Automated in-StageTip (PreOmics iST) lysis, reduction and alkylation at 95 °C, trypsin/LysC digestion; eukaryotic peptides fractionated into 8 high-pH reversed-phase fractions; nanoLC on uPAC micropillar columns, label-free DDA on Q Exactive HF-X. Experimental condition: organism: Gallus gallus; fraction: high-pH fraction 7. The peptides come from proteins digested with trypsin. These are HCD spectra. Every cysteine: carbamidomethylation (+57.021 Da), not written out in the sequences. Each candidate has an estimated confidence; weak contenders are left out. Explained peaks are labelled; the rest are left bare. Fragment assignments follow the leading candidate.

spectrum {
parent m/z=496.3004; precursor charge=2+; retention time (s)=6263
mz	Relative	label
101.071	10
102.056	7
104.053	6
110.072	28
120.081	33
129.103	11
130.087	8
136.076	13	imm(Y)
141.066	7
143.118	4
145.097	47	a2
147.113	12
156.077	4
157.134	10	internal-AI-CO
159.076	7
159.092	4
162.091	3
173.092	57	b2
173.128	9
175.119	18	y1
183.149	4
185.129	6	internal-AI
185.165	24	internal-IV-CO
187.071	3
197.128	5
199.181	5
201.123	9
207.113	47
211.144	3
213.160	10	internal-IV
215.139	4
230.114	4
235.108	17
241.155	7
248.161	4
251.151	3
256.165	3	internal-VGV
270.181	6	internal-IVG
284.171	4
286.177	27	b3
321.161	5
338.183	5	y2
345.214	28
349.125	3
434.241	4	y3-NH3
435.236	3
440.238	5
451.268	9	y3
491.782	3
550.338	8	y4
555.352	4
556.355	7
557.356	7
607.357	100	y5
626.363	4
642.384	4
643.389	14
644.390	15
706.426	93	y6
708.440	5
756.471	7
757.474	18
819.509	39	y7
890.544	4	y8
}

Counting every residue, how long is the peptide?
Peptide length = 9 residues.

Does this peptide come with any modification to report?
None.

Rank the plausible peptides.
TAIVGVIYR
ID confidence: high

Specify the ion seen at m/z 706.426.
m/z 706.426 represents y6, namely the last 6 residues (VGVIYR), charge 1+.

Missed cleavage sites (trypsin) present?
No missed sites.